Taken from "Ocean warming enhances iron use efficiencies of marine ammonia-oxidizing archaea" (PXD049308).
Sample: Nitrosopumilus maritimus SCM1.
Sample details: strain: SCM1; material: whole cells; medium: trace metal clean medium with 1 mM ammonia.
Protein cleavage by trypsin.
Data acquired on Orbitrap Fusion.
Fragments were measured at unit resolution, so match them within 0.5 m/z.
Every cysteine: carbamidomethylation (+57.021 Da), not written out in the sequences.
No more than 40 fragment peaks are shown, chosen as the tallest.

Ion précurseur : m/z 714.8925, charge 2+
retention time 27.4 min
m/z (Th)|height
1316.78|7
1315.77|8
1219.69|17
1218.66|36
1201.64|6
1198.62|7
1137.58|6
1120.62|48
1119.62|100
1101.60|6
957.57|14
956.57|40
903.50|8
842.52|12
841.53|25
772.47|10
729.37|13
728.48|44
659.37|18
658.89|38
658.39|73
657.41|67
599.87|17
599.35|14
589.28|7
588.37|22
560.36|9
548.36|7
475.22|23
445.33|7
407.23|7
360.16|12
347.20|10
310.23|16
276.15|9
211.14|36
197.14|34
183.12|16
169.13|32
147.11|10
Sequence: IPVYDLAPNVAEK
Match confidence: very high
Modifications: none
Explained intensity: 75%
Observed mass: 1427.770 Da
Fragment annotation:
y1 147.11
y2 276.15
y3 347.20
y6 657.41
y7 728.48
y8 841.53
y9 956.57
y10 1119.62
y11 1218.66
y12 1315.77
y12++ 658.39
b2 211.14
b3 310.23
b5 588.37
b7 772.47
y10-H2O 1101.60
y11-NH3 1201.64
a2 183.12
a4 445.33
y5 or a5 560.36
b5 13C 589.28
y7 13C 729.37
y8 13C 842.52
y9 13C 957.57
y10 13C 1120.62
y11 13C 1219.69
y12 13C 1316.78